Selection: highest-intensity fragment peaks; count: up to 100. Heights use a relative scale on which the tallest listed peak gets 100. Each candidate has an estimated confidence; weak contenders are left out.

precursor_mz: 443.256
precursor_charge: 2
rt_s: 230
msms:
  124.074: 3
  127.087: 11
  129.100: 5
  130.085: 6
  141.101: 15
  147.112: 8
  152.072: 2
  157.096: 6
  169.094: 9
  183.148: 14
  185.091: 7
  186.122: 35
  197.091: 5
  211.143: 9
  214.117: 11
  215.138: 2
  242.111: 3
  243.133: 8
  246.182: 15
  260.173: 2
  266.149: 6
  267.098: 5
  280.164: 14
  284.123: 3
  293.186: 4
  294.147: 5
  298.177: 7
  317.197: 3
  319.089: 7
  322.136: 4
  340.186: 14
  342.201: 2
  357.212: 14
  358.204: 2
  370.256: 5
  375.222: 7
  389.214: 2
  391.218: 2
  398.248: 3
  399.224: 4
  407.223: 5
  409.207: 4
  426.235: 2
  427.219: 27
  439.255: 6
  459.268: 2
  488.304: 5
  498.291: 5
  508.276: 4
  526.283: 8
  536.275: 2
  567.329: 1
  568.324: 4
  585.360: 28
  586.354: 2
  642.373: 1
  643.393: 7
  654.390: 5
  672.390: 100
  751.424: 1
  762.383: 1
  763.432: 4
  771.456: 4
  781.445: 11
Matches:
1. NVSPIEVK (99%)
PTMs: none; Share of listed intensity explained: 70%; Backbone bonds with an ion: 7 of 7; Measured neutral mass: 884.497 Da
Peak annotations: y_1 (147.11); y_2 (246.18); y_3 (375.22); y_4 (488.30); y_5 (585.36); y_5++ (293.19); y_6 (672.39); y_7 (771.46); b_2 (214.12); y_1-H2O (129.10); y_1-NH3 (130.09); y_3-H2O (357.21); y_5-NH3 (568.32); b_2-NH3 (197.09); b_3-NH3 (284.12); a_2 (186.12); int(SP-CO) (157.10); int(PI-CO) (183.15); int(SP) (185.09); int(PI) (211.14); int(IE-CO) (215.14); int(IE) (243.13); int(SPI-H2O) (280.16); int(SPI) (298.18); int(PIE) (340.19); int(IEV) (342.20); int(SPIE) (427.22); int(PIEV) (439.26)

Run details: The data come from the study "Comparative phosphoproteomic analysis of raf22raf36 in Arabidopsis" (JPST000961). Sample: Arabidopsis thaliana. Phosphopeptide-enriched protein digests from Arabidopsis plants analysed by LC-MS/MS on a TripleTOF 5600. Protease: trypsin. Spectra were acquired on TripleTOF 5600.